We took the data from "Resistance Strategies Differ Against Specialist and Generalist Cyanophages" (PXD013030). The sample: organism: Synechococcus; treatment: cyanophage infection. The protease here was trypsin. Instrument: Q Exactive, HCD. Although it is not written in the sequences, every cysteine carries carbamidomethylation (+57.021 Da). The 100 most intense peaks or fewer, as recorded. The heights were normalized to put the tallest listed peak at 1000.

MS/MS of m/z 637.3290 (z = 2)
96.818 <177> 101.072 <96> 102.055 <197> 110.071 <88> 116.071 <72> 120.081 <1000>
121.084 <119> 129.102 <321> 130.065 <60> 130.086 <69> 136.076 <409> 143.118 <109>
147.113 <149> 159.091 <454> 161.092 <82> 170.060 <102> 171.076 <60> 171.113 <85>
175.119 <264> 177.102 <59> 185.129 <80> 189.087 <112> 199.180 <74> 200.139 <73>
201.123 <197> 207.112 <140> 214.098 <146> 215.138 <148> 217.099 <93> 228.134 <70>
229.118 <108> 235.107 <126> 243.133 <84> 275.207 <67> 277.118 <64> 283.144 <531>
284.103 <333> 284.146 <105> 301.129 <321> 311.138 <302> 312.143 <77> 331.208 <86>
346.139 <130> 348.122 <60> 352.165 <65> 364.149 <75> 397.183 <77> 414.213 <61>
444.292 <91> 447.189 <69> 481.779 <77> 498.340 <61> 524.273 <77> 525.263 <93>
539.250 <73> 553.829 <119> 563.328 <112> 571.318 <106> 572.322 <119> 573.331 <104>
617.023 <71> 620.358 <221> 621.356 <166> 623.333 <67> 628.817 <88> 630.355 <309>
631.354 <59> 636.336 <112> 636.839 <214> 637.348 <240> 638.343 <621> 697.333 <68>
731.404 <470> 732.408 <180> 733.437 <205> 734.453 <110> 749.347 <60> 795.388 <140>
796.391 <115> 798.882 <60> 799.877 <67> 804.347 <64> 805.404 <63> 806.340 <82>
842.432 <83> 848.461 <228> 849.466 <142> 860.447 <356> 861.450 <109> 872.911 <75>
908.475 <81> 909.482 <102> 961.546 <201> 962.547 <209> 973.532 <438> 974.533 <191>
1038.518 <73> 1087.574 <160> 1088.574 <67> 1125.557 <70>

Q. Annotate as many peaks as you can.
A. y7 731.404, Imm-W 159.091, y9 973.532, y8 860.447, b2-NH3 284.103, b2 301.129, y6 630.355, y1 175.119, Imm-E 102.055, y9 iso1 974.533, y7 iso1 732.408, y10 1087.574, y8 iso1 861.450, y4 444.292, prec-NH3 2+ 628.817, y3 331.208, y8-H2O 842.432, b3-NH3 397.183, y10 iso1 1088.574, b3 414.213, y6 iso1 631.354

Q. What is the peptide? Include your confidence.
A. WNLETGELGVR, probability 99%

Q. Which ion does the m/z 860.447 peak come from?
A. The ion observed at m/z 860.447 is y8. It represents the last 8 residues (ETGELGVR), charge 1+.

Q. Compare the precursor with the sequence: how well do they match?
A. Taking 637.3304 as the calculated m/z, the error equals -2.2 ppm.

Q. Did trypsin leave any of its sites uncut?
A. None were missed.

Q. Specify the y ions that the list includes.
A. y1, y3, y4, y6, y7, y8, y9 and y10.